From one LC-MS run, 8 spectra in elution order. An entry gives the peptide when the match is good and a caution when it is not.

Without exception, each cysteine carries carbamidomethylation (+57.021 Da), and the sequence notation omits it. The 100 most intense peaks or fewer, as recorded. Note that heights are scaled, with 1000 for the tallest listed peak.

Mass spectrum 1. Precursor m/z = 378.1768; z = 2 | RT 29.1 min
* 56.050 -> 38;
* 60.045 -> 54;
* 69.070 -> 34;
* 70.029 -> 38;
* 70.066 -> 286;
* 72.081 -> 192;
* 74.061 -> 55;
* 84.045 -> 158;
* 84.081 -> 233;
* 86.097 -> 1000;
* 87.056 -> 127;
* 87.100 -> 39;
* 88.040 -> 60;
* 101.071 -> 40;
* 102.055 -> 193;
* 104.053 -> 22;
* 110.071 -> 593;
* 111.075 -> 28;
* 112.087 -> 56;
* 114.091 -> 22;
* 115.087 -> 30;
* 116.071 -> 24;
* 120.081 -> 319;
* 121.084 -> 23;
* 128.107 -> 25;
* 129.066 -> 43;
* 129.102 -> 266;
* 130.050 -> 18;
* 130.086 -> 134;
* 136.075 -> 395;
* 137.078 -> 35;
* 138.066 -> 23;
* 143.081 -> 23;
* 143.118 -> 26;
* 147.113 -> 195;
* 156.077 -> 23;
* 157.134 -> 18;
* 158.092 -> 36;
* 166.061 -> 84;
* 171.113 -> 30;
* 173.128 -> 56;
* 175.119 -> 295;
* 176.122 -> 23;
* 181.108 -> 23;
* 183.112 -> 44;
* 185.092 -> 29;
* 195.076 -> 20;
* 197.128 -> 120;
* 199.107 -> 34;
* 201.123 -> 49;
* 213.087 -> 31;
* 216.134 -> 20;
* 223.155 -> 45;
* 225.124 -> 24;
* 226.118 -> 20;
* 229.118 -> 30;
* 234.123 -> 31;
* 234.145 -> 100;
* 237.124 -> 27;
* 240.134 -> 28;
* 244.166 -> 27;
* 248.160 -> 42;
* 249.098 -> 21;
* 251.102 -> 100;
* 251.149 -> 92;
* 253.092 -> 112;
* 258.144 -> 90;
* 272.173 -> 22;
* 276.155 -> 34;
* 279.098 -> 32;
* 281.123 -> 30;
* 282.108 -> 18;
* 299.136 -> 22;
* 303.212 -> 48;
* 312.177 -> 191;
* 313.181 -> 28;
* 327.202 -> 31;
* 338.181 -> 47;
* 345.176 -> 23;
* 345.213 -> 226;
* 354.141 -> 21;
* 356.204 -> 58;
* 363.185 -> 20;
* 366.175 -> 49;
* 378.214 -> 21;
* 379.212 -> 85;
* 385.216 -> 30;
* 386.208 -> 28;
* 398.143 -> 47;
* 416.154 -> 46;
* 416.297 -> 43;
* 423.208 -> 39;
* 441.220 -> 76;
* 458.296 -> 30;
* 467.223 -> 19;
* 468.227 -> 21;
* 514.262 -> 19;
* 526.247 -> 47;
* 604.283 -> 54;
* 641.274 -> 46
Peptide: no peptide assigned

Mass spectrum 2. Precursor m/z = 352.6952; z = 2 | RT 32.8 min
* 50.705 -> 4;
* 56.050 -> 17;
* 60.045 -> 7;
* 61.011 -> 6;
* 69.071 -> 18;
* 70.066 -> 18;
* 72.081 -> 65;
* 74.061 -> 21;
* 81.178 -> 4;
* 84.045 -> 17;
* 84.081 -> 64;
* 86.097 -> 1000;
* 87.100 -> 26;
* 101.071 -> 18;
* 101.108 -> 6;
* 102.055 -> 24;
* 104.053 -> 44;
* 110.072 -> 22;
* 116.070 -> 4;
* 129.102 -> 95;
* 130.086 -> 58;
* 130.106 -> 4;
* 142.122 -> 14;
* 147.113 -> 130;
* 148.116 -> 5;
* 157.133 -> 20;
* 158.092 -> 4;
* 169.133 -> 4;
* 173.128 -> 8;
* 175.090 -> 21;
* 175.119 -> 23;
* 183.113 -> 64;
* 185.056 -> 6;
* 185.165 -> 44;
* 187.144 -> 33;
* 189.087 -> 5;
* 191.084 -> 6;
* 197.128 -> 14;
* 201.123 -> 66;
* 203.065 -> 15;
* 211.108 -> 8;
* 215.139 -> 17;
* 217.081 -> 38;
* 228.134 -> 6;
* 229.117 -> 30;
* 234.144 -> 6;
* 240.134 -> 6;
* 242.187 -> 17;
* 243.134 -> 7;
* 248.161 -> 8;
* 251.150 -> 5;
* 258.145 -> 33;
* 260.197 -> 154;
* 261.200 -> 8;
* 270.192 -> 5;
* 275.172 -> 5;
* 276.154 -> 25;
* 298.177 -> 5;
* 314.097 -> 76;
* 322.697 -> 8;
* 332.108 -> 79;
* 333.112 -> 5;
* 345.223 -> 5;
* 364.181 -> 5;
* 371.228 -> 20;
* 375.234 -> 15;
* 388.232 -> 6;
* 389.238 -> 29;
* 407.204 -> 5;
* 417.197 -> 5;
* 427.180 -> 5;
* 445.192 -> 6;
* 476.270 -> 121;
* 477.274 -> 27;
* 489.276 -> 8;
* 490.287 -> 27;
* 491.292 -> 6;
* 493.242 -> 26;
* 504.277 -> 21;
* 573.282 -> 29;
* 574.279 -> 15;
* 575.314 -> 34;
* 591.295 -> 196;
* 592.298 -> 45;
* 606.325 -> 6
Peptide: none found

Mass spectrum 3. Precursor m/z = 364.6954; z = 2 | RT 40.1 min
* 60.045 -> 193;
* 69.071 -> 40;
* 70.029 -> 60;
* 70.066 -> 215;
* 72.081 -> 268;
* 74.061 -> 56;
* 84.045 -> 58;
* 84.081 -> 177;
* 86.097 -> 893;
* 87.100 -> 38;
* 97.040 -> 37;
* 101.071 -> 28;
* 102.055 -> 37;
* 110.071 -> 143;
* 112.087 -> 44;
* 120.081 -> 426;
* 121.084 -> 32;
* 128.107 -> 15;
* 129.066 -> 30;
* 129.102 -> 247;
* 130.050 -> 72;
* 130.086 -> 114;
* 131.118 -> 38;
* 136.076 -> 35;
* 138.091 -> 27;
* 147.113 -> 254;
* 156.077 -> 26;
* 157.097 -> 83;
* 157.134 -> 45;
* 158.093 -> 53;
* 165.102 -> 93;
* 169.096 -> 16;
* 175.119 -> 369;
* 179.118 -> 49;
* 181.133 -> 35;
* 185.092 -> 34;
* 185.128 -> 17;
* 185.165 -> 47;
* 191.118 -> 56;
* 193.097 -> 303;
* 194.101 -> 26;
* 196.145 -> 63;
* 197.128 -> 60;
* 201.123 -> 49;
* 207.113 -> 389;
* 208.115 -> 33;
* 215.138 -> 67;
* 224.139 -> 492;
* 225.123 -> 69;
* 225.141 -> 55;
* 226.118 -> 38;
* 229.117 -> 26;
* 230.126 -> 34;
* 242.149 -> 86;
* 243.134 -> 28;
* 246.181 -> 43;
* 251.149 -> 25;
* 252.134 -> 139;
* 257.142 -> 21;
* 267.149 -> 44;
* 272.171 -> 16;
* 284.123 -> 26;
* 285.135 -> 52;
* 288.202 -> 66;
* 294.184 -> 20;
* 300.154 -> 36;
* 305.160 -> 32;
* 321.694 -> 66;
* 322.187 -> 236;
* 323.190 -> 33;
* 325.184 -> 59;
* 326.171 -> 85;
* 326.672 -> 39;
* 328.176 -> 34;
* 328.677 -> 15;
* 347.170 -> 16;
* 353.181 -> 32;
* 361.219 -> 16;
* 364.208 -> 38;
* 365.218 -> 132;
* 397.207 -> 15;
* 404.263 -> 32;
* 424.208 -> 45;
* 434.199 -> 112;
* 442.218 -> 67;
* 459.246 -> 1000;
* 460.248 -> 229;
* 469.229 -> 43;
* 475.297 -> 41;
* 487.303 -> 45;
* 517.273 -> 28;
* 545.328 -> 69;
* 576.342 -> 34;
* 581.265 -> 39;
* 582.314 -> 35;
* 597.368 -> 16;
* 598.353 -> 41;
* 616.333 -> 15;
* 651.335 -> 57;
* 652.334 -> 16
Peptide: none found

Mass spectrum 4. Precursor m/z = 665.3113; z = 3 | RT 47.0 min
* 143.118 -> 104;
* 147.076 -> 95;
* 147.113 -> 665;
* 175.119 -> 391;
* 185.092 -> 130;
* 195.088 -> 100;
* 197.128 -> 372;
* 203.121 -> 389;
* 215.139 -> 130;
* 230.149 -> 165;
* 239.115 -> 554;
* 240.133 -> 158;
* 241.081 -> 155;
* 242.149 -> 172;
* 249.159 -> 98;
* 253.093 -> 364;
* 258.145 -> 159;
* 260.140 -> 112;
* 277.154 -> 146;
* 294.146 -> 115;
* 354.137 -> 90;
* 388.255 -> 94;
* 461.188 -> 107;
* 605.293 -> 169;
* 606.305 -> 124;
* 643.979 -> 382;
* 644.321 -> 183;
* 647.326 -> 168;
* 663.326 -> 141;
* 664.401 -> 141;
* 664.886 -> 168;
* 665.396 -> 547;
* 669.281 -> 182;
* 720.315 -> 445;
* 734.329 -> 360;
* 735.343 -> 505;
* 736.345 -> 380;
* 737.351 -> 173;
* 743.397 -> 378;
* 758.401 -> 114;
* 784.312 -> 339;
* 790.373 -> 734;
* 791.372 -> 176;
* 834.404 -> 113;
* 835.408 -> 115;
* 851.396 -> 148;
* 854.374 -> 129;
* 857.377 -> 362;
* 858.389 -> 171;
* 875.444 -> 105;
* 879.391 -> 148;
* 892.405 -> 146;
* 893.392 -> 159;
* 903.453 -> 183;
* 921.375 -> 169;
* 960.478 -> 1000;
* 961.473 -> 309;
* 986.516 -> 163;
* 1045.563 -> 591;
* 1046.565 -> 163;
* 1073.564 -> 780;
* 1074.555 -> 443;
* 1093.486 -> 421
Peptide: RDLSSSSGLGLHDSSSNM(+15.99)K
Assignment confidence: fairly confident
Molecular formula: C78H132N26O33S | Cleavages seen: 8 of 18 | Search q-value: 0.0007
Ion assignments:
147.11 → y1
230.15 → y2-CH4SO
240.13 → SGL-H2O internal
258.15 → SGL internal
294.15 → y2
461.19 → y8^2
643.98 → precursor-CH4SO^3
663.33 → b13^2
669.28 → y6
720.32 → y7-CH4SO
784.31 → y7
790.37 → b8
791.37 → b8+i
857.38 → y8-CH4SO
903.45 → b9
921.38 → y8
960.48 → b10
961.47 → b10+i
1045.56 → a11
1046.57 → a11+i
1073.56 → b11

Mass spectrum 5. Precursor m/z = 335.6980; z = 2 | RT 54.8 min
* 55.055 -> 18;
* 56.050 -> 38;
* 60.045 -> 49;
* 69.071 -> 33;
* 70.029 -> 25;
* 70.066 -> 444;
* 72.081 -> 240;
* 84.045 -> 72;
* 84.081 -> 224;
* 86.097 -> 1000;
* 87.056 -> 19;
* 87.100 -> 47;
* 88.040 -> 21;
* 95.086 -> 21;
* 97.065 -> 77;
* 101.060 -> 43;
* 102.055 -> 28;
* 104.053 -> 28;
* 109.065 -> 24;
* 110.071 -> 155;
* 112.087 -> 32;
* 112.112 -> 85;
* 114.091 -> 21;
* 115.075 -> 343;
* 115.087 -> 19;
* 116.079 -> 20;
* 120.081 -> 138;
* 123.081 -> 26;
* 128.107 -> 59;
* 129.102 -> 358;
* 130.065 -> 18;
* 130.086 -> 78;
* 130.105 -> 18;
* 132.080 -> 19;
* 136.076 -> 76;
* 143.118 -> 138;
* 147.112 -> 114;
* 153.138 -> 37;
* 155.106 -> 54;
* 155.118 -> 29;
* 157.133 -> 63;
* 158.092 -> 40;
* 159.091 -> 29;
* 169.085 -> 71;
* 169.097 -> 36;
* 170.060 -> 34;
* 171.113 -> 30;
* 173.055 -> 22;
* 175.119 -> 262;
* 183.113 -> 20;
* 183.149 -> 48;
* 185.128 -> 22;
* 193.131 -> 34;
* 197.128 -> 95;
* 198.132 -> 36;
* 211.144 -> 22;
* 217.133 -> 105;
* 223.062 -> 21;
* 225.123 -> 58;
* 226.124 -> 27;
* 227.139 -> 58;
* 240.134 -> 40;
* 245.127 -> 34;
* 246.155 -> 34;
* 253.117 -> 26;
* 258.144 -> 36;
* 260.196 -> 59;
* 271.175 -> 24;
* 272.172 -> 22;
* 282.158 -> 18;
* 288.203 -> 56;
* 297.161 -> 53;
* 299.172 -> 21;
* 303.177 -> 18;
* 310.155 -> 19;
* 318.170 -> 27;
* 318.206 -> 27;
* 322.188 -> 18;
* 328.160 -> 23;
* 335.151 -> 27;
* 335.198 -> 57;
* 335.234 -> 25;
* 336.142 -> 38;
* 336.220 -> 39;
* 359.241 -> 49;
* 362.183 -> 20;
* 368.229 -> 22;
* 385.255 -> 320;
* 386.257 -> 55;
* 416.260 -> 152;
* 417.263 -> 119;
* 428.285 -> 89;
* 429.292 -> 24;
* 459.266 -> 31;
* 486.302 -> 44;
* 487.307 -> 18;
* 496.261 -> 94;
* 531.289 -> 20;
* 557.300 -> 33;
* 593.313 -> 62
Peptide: none found

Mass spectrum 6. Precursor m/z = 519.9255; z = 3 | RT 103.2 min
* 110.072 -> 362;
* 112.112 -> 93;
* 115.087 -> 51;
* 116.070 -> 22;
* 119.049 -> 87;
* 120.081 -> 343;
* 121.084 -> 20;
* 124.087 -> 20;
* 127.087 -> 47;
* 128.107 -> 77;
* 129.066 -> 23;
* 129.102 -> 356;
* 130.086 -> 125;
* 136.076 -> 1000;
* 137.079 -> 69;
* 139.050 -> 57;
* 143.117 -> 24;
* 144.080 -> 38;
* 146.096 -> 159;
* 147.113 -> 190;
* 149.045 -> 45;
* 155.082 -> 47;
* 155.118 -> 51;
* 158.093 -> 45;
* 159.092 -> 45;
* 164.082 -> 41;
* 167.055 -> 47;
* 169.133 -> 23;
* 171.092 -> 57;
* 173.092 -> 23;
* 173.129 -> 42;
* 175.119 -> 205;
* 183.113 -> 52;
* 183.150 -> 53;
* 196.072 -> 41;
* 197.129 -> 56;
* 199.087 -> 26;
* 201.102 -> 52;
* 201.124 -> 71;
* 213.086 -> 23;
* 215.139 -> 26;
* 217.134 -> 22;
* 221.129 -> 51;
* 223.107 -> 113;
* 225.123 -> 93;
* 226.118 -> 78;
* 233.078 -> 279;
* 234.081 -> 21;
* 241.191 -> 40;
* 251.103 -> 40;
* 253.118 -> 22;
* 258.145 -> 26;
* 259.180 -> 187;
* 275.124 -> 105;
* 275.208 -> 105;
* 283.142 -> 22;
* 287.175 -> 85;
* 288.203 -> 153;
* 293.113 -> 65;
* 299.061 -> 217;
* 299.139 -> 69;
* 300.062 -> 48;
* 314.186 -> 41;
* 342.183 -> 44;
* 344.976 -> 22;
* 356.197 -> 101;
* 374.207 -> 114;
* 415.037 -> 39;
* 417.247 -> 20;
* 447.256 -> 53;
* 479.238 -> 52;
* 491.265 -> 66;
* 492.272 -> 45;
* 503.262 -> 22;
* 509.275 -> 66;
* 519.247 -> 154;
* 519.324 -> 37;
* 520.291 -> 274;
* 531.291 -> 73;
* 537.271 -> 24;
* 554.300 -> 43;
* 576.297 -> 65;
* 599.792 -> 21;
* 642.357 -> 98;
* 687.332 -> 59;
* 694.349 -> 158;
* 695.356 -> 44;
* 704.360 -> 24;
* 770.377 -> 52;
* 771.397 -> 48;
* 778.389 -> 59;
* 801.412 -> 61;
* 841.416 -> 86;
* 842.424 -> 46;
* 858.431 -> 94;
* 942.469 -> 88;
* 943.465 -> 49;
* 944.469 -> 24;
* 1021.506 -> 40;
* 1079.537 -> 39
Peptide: none found

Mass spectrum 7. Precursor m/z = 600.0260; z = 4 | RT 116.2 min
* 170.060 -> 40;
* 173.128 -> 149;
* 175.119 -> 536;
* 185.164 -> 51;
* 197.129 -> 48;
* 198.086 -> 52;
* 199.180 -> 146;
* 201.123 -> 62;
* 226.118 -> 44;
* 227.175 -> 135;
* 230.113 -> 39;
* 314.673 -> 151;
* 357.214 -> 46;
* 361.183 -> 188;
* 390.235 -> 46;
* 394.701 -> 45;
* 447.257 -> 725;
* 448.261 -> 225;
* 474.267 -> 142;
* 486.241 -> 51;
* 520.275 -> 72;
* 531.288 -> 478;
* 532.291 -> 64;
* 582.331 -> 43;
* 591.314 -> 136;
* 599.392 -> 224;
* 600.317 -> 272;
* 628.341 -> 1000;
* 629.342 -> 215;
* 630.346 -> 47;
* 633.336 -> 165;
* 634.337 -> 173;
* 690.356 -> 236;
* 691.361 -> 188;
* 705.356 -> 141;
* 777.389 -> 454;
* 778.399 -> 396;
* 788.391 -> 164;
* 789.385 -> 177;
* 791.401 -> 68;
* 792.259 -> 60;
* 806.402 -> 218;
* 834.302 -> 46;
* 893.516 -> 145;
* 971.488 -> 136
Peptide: no confident match

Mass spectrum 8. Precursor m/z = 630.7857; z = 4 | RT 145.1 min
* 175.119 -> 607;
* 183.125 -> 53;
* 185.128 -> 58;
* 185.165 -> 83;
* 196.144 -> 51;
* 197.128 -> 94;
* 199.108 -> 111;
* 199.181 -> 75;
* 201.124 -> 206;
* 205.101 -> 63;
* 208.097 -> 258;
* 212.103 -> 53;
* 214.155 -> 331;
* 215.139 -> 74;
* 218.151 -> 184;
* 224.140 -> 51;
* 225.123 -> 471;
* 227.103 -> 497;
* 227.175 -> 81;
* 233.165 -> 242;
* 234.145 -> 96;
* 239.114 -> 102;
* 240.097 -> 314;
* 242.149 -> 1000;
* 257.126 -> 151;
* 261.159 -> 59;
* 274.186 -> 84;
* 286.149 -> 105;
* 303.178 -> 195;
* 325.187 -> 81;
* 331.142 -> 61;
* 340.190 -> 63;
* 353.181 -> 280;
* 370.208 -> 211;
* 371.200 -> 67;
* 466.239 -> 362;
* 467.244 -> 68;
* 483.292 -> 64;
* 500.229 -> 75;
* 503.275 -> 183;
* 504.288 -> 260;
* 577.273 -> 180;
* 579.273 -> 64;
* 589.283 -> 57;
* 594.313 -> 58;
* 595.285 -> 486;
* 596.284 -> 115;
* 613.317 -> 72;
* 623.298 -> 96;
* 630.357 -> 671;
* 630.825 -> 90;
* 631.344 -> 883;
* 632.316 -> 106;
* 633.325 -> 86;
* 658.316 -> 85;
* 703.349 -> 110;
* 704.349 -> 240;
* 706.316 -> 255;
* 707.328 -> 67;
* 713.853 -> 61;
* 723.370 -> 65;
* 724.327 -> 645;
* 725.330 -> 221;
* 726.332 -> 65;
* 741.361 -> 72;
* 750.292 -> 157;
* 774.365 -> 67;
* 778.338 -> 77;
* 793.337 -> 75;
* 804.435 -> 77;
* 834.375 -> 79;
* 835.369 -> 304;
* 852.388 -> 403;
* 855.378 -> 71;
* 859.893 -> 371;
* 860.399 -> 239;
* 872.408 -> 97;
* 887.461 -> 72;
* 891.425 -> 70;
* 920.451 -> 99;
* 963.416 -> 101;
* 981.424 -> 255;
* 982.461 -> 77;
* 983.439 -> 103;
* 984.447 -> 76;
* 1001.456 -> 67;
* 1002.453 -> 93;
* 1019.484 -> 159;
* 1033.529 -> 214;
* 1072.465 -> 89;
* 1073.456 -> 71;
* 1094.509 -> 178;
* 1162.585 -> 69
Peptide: no peptide assigned

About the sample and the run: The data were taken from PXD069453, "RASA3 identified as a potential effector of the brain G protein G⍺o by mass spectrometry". The sample comes from Mus musculus. Sample details: material: whole brain lysate immunoprecipitate; treatment: anti-Gαo IP, GTPγS; dose: 100 µM nucleotide; extract: gel plug in-gel tryptic digest. The protease here was trypsin. For these measurements the instrument was Q Exactive Plus.